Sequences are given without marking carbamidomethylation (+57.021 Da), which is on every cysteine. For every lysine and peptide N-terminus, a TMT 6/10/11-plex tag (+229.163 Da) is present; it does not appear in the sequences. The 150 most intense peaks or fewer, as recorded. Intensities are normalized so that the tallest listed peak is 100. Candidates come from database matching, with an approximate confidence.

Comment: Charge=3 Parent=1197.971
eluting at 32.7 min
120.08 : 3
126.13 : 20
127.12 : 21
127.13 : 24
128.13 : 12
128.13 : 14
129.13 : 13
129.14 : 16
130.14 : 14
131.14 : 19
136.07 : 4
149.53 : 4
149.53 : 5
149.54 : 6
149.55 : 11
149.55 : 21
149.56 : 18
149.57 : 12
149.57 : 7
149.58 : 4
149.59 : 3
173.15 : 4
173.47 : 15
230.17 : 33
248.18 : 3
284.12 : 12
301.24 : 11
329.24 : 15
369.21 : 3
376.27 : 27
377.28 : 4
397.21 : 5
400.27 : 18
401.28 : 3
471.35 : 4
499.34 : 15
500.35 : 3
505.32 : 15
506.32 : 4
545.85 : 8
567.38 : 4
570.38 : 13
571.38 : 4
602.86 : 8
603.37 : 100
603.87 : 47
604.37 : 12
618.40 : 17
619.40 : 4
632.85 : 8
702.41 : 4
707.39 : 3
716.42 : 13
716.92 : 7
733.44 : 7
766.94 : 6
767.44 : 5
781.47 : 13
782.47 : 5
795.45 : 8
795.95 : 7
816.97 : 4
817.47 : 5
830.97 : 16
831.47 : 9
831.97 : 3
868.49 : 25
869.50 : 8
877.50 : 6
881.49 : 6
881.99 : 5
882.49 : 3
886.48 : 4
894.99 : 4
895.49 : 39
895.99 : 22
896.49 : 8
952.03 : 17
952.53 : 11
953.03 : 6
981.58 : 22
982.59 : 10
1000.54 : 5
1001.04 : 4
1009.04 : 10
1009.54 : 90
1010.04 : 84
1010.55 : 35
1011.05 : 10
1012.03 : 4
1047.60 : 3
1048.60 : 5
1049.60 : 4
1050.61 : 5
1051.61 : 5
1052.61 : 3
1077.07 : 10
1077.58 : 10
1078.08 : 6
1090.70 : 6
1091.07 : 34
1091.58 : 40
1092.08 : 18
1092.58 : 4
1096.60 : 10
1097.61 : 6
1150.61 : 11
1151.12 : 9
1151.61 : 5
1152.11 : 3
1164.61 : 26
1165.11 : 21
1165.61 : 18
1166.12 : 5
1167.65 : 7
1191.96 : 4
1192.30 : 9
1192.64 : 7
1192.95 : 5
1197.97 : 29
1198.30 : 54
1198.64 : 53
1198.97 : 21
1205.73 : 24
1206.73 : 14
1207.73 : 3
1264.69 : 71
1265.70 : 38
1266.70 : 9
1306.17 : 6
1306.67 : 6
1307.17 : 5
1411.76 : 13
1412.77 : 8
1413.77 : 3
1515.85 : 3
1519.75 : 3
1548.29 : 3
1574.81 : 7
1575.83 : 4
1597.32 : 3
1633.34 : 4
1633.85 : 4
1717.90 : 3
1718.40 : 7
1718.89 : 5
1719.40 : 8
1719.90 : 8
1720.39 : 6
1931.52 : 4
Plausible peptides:
#1 VAVAYKDPETGAELDYFPADLSYLEK | very strong, 99%
Modified residues: only the fixed ones
Chemical formula: C158[13C]12H258N31[15N]3O50
Theoretical neutral mass: 3590.9005 Da
Matched intensity: 83%
Backbone bonds with an ion: 24 of 25
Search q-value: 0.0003
Measured neutral mass: 3590.891 Da
Order not fixed by the main ion series: P8-E9
Explained peaks:
- y1, 376.27
- y2, 505.32
- y3, 618.40
- y4, 781.47
- y5, 868.49
- y6, 981.58
- y7, 1096.60
- y8, 1167.65
- y9, 1264.69
- y9(2+), 632.85
- y10, 1411.76
- y11, 1574.81
- b1, 329.24
- b2, 400.27
- b3, 499.34
- b4, 570.38
- b5, 733.44
- b6, 1090.70
- b6(2+), 545.85
- b7, 1205.73
- b7(2+), 603.37
- b9(2+), 716.42
- b10(2+), 766.94
- b11(2+), 795.45
- b12(2+), 830.97
- b13(2+), 895.49
- b14(2+), 952.03
- b15(2+), 1009.54
- b16(2+), 1091.07
- b17(2+), 1164.61
- b20(2+), 1306.17
- y8-NH3, 1150.61
- b10-NH3, 1515.85
- b13-H2O(2+), 886.48
- b15-H2O(2+), 1000.54
- a1, 301.24
- a3, 471.35
- parent(3+), 1197.97
- int PAD, 284.12
- int PADL, 397.21
- int AYKD, 707.39
- immonium F, 120.08
- immonium Y, 136.07
- whole tag, 230.17
- reporter ion, 126.13
- reporter ion, 127.12
- reporter ion, 127.13
- reporter ion, 128.13
- reporter ion, 128.13
- reporter ion, 129.13
- reporter ion, 129.14
- reporter ion, 130.14
- reporter ion, 131.14
- y1 13C, 377.28
- b2 13C, 401.28
- b3 13C, 500.35
- y2 13C, 506.32
- b4 13C, 571.38
- b7(2+) 13C, 603.87
- b7(2+) 13C2, 604.37
- y3 13C, 619.40
- b9(2+) 13C, 716.92
- b10(2+) 13C, 767.44
- y4 13C, 782.47
- b11(2+) 13C, 795.95
- b12(2+) 13C, 831.47
- b12(2+) 13C2, 831.97
- y5 13C, 869.50
- b13(2+) 13C, 895.99
- b13(2+) 13C2, 896.49
- b14(2+) 13C, 952.53
- b14(2+) 13C2, 953.03
- y6 13C, 982.59
- b15-H2O(2+) 13C, 1001.04
- b15(2+) 13C, 1010.04
- b15(2+) 13C2, 1010.55
- b15(2+) 13C3, 1011.05
- b16(2+) 13C, 1091.58
- b16(2+) 13C2, 1092.08
- b16(2+) 13C3, 1092.58
- y7 13C, 1097.61
- y8-NH3 13C, 1151.61
- b17(2+) 13C, 1165.11
- b17(2+) 13C2, 1165.61
- b17(2+) 13C3, 1166.12
- parent(3+) 13C, 1198.30
- parent(3+) 13C2, 1198.64
- parent(3+) 13C3, 1198.97
- b7 13C, 1206.73
- b7 13C2, 1207.73
- y9 13C, 1265.70
- y9 13C2, 1266.70
- b20(2+) 13C, 1306.67
- b20(2+) 13C2, 1307.17
- y10 13C, 1412.77
- y10 13C2, 1413.77

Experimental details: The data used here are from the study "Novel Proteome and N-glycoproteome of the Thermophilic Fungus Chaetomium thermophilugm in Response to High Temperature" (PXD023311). Taxon: Thermochaetoides thermophila. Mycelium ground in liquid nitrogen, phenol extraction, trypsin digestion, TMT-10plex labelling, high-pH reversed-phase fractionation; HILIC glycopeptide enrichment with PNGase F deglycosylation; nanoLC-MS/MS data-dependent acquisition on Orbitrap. Experimental condition: strain: CGMCC 3.17990; material: mycelium; medium: CCM medium; time: 3 days growth; temperature: 30, 50 and 55 °C mixed in one TMT set; fraction: 17. The sample was digested using trypsin. The measurements used Q Exactive Plus as the mass spectrometer and HCD for fragmentation.